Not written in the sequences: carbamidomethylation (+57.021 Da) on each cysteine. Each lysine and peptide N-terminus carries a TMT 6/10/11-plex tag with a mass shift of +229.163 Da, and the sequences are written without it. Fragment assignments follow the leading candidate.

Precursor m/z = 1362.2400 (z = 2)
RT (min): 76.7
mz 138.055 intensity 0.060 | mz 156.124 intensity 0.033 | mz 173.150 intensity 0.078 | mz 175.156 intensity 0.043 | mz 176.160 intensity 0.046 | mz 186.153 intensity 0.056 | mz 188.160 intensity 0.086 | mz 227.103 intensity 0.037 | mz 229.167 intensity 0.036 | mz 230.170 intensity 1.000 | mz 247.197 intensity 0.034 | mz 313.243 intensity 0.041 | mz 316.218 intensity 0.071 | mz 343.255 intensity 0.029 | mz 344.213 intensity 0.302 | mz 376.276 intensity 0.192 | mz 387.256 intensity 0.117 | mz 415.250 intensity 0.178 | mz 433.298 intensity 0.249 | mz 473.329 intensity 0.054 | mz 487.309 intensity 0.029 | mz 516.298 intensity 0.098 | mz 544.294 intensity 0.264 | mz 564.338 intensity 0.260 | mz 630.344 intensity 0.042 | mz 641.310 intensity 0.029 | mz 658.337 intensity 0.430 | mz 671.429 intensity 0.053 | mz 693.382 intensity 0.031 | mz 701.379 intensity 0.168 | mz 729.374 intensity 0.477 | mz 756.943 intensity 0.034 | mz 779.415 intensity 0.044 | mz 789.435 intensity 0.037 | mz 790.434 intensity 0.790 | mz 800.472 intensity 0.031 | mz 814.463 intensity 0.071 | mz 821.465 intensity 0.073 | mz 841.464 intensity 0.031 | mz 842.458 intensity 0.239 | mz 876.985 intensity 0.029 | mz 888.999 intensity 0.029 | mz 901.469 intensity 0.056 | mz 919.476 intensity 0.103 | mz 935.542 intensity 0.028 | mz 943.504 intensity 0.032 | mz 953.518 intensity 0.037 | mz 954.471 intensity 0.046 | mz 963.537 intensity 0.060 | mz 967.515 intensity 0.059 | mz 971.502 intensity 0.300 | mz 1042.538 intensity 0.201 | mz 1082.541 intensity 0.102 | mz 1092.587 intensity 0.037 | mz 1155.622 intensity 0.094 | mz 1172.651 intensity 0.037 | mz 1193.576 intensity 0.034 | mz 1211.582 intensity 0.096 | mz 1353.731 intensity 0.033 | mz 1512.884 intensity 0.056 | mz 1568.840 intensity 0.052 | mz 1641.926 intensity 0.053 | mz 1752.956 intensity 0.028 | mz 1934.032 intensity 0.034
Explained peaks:
y1+	376.276
y2+	433.298
y3+	564.338
y4+	693.382
y5+	790.434
y6+	919.476
y7+	1082.541
y8+	1211.582
y9+	1568.840
y10++	841.464
y11+	1752.956
y11++	876.985
b1+	344.213
b2+	415.250
b3+	544.294
b4+	658.337
b5+	729.374
b6+	842.458
b7+	971.502
b8+	1042.538
b9+	1155.622
b10+	1512.884
b10++	756.943
b11+	1641.926
b11++	821.465
b13+	1934.032
b13++	967.515
y6-H2O+	901.469
y8-H2O+	1193.576
b4-NH3+	641.310
b7-NH3+	954.471
a1+	316.218
a2+	387.256
a3+	516.298
a4+	630.344
a5+	701.379
a6+	814.463
a7+	943.504
int. EP	227.103
int. KE	487.309
int. EALK	671.429
int. KEYE	779.415
whole tag	230.170
Top candidate: NAENAIEALKEYEPEMGK, probability 99%
Modifications: only the fixed ones
Elemental formula: C111[13C]12H198N25[15N]3O38S
Precursor mass error: +7.3 ppm
Explained intensity: 88%
Cleavages seen: 17 of 17
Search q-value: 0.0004
Measured neutral mass: 2722.465 Da
Order not fixed by the main ion series: none

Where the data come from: Sample source (organism): Mus musculus. Experimental condition: material: skeletal muscle. The digestion used trypsin. Instrument: Q Exactive HF.